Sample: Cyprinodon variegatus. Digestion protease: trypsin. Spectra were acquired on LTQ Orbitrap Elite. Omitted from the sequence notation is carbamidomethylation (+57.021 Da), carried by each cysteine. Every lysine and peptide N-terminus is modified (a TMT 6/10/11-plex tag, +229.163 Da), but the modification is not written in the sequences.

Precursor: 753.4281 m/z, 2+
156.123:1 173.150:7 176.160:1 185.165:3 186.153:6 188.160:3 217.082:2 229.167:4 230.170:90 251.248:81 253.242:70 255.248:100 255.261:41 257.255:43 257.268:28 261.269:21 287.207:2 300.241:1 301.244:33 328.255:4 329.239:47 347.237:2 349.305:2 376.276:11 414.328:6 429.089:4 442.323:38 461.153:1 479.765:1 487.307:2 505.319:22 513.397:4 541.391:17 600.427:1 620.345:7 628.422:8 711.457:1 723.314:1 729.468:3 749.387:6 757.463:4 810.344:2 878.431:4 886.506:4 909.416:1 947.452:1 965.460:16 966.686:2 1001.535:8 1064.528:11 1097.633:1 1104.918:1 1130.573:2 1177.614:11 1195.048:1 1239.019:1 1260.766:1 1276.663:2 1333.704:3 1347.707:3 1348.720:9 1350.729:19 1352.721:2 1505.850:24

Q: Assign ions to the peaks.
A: 230.17 cleaved tag; 301.24 a1; 329.24 b1; 376.28 y1; 414.33 a2; 442.32 b2; 461.15 internal SEED; 487.31 y2-H2O; 505.32 y2; 513.40 a3; 541.39 b3; 600.43 a4; 620.35 y3; 628.42 b4; 729.47 a5; 749.39 y4; 757.46 b5; 878.43 y5; 886.51 b6; 947.45 y6-H2O; 965.46 y6; 1001.54 b7; 1064.53 y7; 1130.57 b8; 1177.61 y8; 1505.85 precursor

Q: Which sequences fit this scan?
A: VLVSEEDEK - secure, 99%

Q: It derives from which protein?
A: Fructose-1,6-bisphosphatase 1 (A0A3Q2C6C7), residues 117 to 125; the same sequence is also encoded elsewhere (other genes: 1).

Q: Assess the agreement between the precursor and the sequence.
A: The calculated m/z is 753.4268, so the error is +1.7 ppm.

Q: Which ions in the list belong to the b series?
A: b1, b2, b3, b4, b5, b6, b7 and b8.

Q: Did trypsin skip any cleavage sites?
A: It has none.